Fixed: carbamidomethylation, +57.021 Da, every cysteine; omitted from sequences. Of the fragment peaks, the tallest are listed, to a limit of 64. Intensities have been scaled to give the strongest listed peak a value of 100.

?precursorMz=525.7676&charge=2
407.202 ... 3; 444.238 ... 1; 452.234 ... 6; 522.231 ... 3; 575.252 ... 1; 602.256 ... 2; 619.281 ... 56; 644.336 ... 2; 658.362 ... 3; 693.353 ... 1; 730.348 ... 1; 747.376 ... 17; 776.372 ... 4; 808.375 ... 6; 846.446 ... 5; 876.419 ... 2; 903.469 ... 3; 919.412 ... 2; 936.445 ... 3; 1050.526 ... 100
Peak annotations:
407.202,y3
522.231,y4
619.281,y5
747.376,y6
846.446,y7
903.469,y8
452.234,y8++
644.336,b6
876.419,b8
602.256,y5-NH3
730.348,y6-NH3
1050.526,parent
ID: FGVKPDMTR
Confidence: 99%
Monoisotopic mass: 1049.5328 Da
Error: -11.6 ppm
Share of listed intensity explained: 90%
Bonds covered: 7 of 8
Source protein: Peptidase M20 dimerisation domain-containing protein (PDIGIT_LOCUS6745, A0A9W4XUT8)
Organism: Periconia digitata
Measured neutral mass: 1049.521 Da
Specificity: one end was not made by the enzyme
Order not shown by the fragments: M7-T8

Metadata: The sample was prepared from Periconia digitata. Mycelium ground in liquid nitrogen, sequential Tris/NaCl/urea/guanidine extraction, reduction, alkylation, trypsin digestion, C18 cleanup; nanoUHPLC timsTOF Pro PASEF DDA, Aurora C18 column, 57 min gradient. Conditions of this sample: strain: Y3 (CNCM I-4278); material: mycelium. Protease: trypsin. The data come from timsTOF Pro.